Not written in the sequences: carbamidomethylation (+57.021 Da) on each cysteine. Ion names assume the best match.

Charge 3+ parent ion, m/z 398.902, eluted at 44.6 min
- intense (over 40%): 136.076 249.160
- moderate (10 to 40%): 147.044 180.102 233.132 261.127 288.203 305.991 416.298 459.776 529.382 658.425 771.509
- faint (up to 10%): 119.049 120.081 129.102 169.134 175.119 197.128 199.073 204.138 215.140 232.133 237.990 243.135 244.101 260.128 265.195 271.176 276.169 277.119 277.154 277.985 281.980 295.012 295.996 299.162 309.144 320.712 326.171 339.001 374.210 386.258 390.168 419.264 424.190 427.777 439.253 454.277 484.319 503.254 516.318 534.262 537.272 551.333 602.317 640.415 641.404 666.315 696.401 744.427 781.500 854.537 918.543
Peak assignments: 136.076 [immonium Y]; 249.160 [a2]; 658.425 [y5]; 529.382 [y4]; 416.298 [y3]; 261.127 [IM(ox) internal]; 459.776 [y7(2+)]; 771.509 [y6]; 288.203 [y2]; 233.132 [IM(ox)-CO internal]; 427.777 [y7-CH4SO(2+)]; 175.119 [y1]; 390.168 [M(ox)LE internal]; 516.318 [y8(2+)]; 277.154 [b2]; 424.190 [b3]; 265.195 [y4(2+)]; 484.319 [y8-CH4SO(2+)]; 503.254 [IM(ox)LE internal]; 386.258 [y6(2+)]; 640.415 [y5-H2O]; 243.135 [LE internal]; 374.210 [IM(ox)L internal]; 320.712 [y5-H2O(2+)]; 215.140 [LE-CO internal]; 537.272 [b4]; 666.315 [b5]; 918.543 [y7]; 641.404 [y5-NH3]; 602.317 [b5-CH4SO]; 271.176 [y2-NH3]
Top hit: YIM(ox)LEIKLR (prob. 99%)
PTMs: oxidation on M3; Calculated monoisotopic mass: 1193.6842 Da; Explained intensity: 74%; Cleavages seen: 8 of 8; Order not shown by the fragments: none

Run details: Species of origin: Homo sapiens. Proteolytic enzyme: trypsin. How were the ions fragmented? By HCD.